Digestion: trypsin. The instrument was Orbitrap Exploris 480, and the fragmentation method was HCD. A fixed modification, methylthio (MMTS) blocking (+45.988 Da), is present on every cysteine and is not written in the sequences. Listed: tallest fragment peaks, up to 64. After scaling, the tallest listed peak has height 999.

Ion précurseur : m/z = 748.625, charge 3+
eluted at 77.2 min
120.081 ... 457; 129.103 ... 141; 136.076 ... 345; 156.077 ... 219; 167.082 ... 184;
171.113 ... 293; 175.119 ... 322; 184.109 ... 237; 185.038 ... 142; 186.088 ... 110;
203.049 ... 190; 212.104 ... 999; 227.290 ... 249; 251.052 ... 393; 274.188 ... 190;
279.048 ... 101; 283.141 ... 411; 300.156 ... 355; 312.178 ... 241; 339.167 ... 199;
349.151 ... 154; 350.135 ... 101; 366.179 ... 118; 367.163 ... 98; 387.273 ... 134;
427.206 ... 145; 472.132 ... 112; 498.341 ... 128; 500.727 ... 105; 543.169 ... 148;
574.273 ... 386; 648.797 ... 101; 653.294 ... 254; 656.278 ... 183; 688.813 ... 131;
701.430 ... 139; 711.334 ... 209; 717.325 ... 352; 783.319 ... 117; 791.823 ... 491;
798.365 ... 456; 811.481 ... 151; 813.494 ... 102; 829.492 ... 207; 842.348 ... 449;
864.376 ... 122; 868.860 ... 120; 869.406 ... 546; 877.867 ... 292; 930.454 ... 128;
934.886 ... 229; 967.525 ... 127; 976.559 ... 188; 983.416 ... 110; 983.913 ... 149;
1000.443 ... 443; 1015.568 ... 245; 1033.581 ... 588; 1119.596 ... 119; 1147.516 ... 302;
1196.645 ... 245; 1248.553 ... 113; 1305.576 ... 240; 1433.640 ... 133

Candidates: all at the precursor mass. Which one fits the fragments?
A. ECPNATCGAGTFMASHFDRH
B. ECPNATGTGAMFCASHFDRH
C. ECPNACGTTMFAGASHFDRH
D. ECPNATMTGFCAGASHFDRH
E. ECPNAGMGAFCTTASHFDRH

A

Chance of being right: 99%
What each peak is:
imm. F: 120.081
y1: 156.077
PN-CO internal: 184.109
NA internal: 186.088
PN internal: 212.104
a2: 251.052
b2: 279.048
PNA internal: 283.141
y2: 312.178
y3: 427.206
b4-H2O: 472.132
y8++: 500.727
b5-H2O: 543.169
y4: 574.273
y11++: 653.294
y12++: 688.813
y5: 711.334
y13++: 717.325
y14++: 791.823
y6: 798.365
y15++: 842.348
y16-H2O++: 868.860
y7: 869.406
y16++: 877.867
y17++: 934.886
y18++: 983.416
y18++ isotope: 983.913
y8: 1000.443
y9: 1147.516
y10: 1248.553
y11: 1305.576
y13: 1433.640